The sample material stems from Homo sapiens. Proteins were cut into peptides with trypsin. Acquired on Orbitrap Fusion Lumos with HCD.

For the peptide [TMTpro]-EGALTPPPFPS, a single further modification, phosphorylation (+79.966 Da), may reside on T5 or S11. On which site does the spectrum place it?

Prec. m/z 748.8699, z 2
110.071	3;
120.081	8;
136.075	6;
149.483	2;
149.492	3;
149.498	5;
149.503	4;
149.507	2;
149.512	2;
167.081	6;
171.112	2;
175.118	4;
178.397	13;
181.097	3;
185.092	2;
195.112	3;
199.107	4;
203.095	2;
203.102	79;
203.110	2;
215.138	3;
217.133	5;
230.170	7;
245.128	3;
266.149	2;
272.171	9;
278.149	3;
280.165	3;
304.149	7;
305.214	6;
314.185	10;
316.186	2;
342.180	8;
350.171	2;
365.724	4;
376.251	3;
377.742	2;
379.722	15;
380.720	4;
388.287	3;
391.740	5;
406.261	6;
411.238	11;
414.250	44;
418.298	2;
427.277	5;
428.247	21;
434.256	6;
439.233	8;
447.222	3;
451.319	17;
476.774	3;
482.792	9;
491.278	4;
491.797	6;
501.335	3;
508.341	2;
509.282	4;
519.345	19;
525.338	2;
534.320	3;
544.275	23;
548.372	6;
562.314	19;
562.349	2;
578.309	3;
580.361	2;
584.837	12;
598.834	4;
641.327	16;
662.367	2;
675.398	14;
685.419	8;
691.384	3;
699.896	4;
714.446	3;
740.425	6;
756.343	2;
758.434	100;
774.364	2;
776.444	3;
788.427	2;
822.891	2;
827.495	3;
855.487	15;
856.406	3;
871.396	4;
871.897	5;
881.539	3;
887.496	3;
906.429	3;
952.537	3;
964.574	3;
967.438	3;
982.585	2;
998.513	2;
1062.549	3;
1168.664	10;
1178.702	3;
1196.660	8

Compatible with y2+ at 203.102, y5+ at 544.275 and y6+ at 641.327: T5. Not compatible: S11. The site of modification is T5; the peptide is [TMTpro]-EGALT[Phospho]PPPFPS.

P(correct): 99%
Ions assigned: [(120.081, "F immonium"), (185.092, "y2-H2O+"), (195.112, "int PP"), (203.102, "y2+"), (217.133, "int PF-CO"), (245.128, "int PF"), (305.214, "whole tag"), (342.180, "int PPF"), (350.171, "y3+"), (406.261, "a1+"), (434.256, "b1+"), (439.233, "int PPPF"), (447.222, "y4+"), (491.278, "b2+"), (534.320, "a3+"), (544.275, "y5+"), (562.314, "b3+"), (641.327, "y6+"), (675.398, "b4+"), (758.434, "b5-H3PO4+"), (855.487, "b6-H3PO4+"), (856.406, "b5+"), (952.537, "b7-H3PO4+"), (1196.660, "b9-H3PO4+")]